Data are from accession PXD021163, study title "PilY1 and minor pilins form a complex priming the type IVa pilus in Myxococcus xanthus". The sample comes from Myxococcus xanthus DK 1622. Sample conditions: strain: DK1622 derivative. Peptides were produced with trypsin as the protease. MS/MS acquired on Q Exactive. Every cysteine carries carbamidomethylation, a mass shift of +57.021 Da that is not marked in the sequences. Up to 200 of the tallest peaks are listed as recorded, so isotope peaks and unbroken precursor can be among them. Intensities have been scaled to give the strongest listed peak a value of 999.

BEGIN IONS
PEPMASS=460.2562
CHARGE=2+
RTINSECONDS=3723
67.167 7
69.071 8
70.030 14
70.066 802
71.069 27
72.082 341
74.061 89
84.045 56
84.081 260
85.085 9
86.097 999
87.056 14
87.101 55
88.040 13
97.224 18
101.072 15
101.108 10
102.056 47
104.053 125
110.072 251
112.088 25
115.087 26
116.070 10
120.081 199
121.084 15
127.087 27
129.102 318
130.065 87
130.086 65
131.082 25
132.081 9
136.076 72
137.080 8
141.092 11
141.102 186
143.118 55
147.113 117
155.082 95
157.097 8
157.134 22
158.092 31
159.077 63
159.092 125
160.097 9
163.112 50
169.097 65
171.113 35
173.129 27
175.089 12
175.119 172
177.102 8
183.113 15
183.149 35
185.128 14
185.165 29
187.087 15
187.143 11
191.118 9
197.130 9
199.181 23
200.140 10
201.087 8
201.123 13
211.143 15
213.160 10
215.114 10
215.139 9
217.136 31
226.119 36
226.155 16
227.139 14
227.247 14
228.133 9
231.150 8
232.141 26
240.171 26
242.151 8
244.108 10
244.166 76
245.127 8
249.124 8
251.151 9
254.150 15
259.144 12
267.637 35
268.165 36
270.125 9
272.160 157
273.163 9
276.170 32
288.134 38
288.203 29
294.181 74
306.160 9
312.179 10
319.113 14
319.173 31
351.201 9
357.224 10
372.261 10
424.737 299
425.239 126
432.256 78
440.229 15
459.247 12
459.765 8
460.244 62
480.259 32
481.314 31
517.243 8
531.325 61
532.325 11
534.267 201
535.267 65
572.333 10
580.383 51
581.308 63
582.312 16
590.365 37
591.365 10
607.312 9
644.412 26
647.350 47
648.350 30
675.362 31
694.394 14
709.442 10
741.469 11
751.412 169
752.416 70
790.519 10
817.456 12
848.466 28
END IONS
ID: APGITWFK
Confidence in the match: 99%
Mods: none
Elemental formula: C46H66N10O10
Monoisotopic mass: 918.4963 Da
Precursor error: +1.6 ppm
Share of listed intensity explained: 61%
Backbone bonds with an ion: 7 of 7
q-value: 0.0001
Source protein: Cytochrome c oxidase subunit 1 (ctaD, Q1CZF1)
Neutral mass: 918.498 Da
Order taken from the database: none
Assignments: 70.066 immonium P, 71.069 immonium P M+1, 74.061 immonium T, 84.081 immonium K-NH3, 85.085 immonium K-NH3 M+1, 86.097 immonium L/I, 87.101 immonium L/I M+1, 101.108 immonium K, 120.081 immonium F, 121.084 immonium F M+1, 127.087 PG-CO internal, 129.102 y_1-H2O, 130.086 y_1-NH3, 141.102 a_2, 143.118 GI-CO internal, 147.113 y_1, 155.082 PG internal, 159.092 immonium W, 160.097 immonium W M+1, 169.097 b_2, 171.113 GI internal, 187.143 IT-CO internal, 197.130 IT-H2O internal, 215.139 IT internal, 226.119 b_3, 254.150 GIT-H2O internal, 268.165 PGI internal, 270.125 TW-H2O internal, 272.160 GIT internal, 273.163 GIT internal M+1, 276.170 y_2-H2O, 288.134 TW internal, 294.181 y_2, 424.737 y_7²⁺, 425.239 y_7²⁺ M+1, 480.259 y_3, 581.308 y_4, 582.312 y_4 M+1, 694.394 y_5, 751.412 y_6, 752.416 y_6 M+1, 848.466 y_7